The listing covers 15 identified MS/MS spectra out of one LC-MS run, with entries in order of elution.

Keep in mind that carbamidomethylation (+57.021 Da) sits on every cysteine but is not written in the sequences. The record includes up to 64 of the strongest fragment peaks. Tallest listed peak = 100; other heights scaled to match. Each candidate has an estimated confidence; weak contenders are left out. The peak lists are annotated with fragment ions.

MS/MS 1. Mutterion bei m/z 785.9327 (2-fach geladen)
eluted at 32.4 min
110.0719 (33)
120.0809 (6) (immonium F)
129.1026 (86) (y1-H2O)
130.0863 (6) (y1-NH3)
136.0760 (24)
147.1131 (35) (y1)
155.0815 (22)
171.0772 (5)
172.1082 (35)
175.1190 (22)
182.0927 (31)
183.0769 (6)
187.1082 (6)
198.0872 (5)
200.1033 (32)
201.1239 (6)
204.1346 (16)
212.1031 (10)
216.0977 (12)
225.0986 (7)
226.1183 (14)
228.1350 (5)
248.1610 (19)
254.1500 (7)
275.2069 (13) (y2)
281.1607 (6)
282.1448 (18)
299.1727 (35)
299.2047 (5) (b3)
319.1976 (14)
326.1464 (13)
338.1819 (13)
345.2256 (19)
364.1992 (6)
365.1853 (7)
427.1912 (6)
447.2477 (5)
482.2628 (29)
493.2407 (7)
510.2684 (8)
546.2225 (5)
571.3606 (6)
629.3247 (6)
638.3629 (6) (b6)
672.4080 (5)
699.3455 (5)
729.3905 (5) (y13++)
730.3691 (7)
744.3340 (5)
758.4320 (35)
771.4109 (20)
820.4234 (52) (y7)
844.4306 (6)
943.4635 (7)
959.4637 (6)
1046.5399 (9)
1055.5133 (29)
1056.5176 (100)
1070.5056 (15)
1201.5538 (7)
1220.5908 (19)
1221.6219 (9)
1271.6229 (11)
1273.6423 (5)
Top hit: LKGPQNIPFEGDKK - 0.90
Matched intensity: 21%

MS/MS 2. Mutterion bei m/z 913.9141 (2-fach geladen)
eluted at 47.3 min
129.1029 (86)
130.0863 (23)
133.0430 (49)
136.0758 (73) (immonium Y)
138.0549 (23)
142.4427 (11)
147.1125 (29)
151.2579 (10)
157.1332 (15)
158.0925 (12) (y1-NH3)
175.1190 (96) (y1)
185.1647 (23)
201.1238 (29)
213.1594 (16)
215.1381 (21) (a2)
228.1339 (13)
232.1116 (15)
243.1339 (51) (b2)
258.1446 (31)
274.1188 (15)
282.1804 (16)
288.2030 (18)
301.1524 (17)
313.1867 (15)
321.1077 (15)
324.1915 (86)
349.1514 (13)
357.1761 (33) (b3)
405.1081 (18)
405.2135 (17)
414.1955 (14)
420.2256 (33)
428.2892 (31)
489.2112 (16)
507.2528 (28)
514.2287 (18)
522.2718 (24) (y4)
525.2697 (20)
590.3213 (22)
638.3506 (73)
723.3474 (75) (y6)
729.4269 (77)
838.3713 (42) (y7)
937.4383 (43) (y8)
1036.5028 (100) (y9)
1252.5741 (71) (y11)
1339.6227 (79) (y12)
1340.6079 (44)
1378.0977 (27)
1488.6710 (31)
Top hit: IENMSSEVVDSNPYSR - 0.99
Matched intensity: 41%

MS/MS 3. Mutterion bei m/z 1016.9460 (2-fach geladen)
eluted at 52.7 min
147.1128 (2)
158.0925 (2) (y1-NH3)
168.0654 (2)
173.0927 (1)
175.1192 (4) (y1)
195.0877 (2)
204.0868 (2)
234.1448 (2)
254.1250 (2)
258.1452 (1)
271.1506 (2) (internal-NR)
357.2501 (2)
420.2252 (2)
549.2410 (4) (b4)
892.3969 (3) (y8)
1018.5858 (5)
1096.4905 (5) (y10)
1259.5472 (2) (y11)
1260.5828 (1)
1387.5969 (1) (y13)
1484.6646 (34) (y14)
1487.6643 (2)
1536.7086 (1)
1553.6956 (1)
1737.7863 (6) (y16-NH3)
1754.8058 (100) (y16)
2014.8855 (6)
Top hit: YDNRPGAYGFGYGYGYGR - 0.90
Matched intensity: 83%

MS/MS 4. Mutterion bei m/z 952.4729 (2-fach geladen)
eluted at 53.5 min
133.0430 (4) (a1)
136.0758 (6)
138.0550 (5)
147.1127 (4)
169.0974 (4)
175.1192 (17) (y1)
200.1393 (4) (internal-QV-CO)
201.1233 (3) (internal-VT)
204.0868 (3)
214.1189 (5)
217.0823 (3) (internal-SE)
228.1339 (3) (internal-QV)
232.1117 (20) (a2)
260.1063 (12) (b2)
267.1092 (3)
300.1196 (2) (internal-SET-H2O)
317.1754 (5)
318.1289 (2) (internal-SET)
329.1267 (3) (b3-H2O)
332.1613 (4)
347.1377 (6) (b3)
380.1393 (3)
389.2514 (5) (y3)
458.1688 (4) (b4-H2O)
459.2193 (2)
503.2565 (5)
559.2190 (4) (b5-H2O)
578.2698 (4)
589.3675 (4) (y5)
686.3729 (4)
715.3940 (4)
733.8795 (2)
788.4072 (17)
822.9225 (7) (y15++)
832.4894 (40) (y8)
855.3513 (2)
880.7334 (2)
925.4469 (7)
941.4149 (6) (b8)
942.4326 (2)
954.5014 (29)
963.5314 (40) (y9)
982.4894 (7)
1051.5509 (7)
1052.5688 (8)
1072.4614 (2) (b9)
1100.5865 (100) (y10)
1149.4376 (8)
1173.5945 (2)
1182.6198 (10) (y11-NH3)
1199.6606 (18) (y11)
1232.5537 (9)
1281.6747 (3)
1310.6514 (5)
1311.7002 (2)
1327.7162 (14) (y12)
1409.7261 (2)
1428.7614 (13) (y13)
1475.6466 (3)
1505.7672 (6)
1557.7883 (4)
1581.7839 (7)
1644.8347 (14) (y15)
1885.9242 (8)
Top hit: CVSETQVHMGSVTVTLR - 0.99
Matched intensity: 64%

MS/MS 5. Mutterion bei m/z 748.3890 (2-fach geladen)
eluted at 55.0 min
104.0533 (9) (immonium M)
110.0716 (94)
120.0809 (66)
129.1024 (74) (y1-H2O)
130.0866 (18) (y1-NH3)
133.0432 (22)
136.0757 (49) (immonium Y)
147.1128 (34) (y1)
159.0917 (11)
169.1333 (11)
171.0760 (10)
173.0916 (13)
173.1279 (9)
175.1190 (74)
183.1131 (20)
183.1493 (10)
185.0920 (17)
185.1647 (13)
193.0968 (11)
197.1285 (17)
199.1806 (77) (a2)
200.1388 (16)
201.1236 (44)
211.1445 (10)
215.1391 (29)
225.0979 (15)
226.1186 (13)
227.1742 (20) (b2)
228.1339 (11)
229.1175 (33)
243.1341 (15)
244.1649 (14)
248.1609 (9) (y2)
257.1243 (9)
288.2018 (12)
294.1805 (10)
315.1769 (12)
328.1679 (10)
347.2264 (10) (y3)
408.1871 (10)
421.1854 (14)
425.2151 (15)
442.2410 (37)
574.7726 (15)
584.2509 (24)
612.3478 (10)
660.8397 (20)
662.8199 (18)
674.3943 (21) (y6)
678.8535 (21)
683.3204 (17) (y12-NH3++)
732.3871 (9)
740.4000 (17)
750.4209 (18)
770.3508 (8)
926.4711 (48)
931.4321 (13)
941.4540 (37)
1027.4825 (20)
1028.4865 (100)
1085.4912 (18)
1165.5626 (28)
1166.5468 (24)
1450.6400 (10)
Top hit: LIEDTYSPVMVTK - 0.90
Matched intensity: 22%

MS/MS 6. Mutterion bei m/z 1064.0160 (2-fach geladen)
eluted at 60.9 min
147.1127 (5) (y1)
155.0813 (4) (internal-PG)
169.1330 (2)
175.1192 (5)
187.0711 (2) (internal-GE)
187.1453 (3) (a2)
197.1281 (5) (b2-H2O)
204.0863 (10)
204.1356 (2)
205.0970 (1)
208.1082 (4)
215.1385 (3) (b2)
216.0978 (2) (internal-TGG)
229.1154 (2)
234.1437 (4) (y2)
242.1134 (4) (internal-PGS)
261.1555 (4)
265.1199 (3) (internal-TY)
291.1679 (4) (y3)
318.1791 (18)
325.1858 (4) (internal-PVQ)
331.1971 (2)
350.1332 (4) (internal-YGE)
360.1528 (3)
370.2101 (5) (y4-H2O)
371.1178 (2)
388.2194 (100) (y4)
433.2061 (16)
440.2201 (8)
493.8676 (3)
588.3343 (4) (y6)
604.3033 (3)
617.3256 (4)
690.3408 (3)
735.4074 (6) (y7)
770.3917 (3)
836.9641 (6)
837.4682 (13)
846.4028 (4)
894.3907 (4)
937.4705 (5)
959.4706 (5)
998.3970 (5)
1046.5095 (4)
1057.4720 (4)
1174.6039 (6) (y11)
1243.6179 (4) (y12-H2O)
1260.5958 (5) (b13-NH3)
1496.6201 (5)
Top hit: ITYGETGGSSPVQDFTVPGSK - 0.90
Matched intensity: 53%

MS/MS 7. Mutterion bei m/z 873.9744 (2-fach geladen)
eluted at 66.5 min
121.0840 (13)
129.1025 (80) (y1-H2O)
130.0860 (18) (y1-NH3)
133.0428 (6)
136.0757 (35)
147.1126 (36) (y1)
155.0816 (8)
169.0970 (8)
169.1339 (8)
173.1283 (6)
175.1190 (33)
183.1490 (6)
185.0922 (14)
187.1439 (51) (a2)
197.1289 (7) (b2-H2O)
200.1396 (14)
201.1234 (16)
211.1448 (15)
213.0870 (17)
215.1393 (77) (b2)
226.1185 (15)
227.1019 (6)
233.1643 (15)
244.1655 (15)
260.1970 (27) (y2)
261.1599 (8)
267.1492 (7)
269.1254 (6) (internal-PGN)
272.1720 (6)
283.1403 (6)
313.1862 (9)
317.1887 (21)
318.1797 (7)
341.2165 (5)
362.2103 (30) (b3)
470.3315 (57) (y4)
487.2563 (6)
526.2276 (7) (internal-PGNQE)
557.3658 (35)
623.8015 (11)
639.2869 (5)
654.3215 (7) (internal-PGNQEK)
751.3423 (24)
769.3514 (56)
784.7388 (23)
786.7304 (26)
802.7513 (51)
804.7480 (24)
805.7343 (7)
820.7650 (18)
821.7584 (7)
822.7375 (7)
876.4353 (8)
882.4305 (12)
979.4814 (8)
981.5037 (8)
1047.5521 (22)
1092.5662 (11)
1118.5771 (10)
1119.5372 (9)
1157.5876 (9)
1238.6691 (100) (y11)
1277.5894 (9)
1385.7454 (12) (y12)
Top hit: TLFFPGNQEKDPLLK - 0.90
Matched intensity: 42%
From protein: Glycoprotein nmb (GPNMB, A0AC11B2W6)

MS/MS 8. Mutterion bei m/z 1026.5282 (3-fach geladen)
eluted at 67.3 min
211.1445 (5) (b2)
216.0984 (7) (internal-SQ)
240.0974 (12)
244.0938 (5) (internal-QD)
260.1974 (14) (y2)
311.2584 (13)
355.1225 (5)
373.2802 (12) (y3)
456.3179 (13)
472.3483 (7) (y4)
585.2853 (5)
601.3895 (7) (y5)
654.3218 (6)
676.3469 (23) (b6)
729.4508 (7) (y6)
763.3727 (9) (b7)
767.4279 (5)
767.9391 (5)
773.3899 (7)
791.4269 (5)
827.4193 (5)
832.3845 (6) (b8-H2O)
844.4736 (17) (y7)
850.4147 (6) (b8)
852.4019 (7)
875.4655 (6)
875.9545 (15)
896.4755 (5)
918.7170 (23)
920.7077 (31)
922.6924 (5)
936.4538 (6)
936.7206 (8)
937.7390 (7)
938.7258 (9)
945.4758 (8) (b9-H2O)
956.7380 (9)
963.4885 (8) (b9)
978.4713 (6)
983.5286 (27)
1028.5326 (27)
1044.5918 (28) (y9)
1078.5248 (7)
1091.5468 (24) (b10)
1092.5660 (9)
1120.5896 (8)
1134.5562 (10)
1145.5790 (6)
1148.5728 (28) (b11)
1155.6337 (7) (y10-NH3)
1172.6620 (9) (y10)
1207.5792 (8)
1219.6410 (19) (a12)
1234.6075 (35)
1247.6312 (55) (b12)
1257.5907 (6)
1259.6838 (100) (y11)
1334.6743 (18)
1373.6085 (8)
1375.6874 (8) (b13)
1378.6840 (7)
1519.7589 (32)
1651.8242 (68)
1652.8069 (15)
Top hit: LPEQHASSLQGVQQDTVSQSLDQEVLLK - 0.99
Matched intensity: 45%

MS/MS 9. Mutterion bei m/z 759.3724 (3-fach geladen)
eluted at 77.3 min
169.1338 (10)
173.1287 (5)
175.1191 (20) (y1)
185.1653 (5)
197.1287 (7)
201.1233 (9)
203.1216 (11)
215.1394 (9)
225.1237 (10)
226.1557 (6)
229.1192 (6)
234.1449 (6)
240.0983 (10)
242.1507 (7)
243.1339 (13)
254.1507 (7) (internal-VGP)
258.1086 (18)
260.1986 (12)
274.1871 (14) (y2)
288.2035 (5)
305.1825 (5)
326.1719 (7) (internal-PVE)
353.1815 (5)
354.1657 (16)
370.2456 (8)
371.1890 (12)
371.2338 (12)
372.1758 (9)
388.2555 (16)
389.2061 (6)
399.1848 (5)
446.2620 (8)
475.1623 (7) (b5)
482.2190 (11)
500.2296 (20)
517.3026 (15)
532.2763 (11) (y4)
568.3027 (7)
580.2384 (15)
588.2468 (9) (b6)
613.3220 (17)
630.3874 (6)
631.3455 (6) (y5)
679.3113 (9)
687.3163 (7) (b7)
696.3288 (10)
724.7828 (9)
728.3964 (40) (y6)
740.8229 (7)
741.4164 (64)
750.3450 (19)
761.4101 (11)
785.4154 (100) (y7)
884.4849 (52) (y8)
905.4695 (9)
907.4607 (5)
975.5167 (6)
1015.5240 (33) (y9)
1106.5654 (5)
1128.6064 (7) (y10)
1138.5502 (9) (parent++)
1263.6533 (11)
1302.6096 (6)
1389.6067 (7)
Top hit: GGCEAIVDTGTSLMVGPVEEVR - 0.90
Matched intensity: 39%

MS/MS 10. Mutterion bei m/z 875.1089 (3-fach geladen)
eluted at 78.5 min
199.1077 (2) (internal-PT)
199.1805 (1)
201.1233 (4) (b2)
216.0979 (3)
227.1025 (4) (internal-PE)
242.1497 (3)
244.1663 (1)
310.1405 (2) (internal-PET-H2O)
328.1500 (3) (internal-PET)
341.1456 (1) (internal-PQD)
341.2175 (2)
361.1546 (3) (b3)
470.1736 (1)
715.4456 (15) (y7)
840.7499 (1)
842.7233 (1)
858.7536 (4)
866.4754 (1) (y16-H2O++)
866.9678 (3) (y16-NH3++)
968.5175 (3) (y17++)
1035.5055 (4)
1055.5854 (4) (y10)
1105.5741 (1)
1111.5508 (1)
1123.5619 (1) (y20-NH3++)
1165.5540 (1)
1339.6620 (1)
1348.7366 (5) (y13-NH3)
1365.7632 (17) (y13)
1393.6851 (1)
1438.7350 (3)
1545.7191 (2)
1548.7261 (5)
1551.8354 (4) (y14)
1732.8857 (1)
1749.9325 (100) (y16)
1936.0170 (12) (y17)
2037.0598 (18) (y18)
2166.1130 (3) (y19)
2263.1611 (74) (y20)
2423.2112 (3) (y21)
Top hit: SLCPETWPTWPGRPQDGVTVLAR - 0.90
Matched intensity: 88%

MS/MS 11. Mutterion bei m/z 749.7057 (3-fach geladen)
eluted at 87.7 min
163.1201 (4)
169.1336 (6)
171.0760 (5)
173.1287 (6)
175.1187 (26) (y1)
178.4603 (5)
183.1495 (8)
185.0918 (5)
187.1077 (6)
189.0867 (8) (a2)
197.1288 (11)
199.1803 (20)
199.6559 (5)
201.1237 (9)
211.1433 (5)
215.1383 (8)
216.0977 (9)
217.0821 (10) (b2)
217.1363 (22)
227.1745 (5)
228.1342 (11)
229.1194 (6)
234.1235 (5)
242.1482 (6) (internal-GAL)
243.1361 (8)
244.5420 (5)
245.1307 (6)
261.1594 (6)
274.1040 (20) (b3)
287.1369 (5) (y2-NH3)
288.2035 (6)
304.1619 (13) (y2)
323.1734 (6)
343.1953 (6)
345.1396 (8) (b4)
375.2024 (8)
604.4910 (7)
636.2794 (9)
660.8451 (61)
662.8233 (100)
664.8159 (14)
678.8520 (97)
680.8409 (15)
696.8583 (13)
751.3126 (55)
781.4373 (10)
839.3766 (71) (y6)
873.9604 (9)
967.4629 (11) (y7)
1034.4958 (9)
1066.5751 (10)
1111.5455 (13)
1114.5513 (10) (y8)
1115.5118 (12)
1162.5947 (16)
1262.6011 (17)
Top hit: TDGALLVNAMFFKPHWDER - 0.90
Matched intensity: 22%

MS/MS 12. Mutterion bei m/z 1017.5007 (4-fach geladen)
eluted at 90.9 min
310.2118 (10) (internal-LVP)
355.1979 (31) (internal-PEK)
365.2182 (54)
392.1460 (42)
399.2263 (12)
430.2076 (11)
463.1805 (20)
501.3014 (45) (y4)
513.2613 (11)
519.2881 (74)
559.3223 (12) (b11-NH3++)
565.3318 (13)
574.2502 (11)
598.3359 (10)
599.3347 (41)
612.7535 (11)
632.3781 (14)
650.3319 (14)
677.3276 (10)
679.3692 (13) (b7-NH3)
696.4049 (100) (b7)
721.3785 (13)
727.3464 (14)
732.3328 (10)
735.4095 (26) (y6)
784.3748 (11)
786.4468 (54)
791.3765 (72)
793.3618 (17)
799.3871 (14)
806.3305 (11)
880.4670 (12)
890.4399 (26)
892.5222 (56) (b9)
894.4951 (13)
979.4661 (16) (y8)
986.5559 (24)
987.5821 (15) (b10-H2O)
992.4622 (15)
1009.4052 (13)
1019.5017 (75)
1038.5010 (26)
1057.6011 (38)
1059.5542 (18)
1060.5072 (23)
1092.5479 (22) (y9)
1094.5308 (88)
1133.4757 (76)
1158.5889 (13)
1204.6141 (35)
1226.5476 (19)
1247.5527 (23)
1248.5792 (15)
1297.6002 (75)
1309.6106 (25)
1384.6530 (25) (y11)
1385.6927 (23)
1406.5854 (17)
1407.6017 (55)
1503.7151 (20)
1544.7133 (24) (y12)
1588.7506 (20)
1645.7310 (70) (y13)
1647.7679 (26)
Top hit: KNPSGLVPVLETSQGQLICESAITCEYLDEAYPEKK - 0.90
Matched intensity: 25%
Probable co-eluting peptide: DEFAYCLGCFCDLYAK (2+), giving b3 = 392.1460; b4 = 463.1805; y9 = 1133.4757; y11 = 1406.5854

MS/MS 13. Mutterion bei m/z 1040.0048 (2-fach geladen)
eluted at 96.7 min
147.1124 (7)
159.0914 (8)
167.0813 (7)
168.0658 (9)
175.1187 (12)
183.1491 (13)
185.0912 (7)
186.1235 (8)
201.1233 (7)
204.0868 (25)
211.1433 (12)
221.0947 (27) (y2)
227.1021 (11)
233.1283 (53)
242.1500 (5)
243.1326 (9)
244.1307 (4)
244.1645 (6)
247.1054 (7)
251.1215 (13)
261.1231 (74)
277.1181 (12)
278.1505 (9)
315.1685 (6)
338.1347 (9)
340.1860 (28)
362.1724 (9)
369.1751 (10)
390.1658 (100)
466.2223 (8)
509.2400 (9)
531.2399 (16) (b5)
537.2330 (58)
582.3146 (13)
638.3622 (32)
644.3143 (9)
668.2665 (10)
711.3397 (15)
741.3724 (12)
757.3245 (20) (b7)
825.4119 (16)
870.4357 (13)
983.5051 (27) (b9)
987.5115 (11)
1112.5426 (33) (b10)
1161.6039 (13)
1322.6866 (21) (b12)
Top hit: TDGKEPELLEPIPYEFMA - 0.90
Matched intensity: 17%
From protein: Uncharacterized protein (LOC101103401, A0AC11BBZ3)

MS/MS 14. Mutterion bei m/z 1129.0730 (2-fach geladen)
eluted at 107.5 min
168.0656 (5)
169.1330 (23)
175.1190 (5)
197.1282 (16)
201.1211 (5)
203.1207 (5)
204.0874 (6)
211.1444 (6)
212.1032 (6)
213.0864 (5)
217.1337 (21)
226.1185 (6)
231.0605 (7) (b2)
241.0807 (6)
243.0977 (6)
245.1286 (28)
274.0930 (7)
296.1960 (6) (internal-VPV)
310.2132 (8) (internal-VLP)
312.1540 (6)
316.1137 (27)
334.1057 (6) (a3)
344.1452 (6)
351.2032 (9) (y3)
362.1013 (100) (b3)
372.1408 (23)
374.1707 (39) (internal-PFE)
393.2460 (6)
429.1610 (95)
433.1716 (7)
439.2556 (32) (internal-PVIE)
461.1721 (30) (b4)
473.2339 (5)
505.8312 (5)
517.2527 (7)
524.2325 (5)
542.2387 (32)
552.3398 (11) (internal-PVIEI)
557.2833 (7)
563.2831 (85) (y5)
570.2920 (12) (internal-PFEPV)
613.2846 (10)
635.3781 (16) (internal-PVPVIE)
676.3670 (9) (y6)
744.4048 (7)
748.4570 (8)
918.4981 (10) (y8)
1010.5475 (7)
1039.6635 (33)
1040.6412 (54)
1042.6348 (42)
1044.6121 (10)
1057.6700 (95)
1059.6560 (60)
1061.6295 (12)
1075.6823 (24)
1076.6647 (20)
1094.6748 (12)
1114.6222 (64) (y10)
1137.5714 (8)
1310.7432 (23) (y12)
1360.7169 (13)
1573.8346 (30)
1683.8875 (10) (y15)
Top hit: DDMVLPFEPVPVIEIPDFGK - 0.99
Matched intensity: 36%

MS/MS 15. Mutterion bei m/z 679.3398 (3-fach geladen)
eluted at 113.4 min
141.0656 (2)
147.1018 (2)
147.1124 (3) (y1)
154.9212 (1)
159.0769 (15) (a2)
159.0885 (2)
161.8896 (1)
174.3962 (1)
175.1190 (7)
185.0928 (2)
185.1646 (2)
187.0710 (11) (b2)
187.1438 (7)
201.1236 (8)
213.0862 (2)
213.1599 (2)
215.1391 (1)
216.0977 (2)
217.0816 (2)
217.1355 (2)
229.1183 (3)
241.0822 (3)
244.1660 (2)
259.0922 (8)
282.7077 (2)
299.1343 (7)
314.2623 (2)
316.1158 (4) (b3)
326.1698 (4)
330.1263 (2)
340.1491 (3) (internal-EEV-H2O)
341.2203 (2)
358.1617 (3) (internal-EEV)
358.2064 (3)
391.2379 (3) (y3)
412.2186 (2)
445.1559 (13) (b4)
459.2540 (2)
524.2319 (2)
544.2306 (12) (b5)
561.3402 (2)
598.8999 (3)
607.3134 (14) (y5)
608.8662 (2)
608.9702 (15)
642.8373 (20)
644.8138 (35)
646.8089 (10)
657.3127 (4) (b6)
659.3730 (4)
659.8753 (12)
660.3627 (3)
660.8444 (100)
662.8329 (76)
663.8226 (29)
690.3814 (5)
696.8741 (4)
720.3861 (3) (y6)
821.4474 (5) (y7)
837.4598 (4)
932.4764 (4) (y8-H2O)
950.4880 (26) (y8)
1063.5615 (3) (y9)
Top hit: DAEEVISQTIETITDMIK - 0.99
Matched intensity: 23%

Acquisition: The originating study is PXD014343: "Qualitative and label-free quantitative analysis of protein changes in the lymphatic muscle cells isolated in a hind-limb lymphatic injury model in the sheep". The sample was taken from Ovis aries. In a sheep model of lymphatic injury, one of two parallel hind-limb lymphatic collecting vessels was ligated while the contralateral limb served as internal control. Lymphatic muscle cells were grown out from remodeled and control vessels, pooled by leg of origin across three sheep, and compared by label-free bottom-up proteomics to assess mitochondrial dysfunction and oxidative stress. The sample: material: primary lymphatic muscle cells (cultured); medium: DMEM high glucose with 10% fetal bovine serum; pooling: cells pooled from three sheep by leg of origin. enzyme=trypsin. Data acquired on Q Exactive.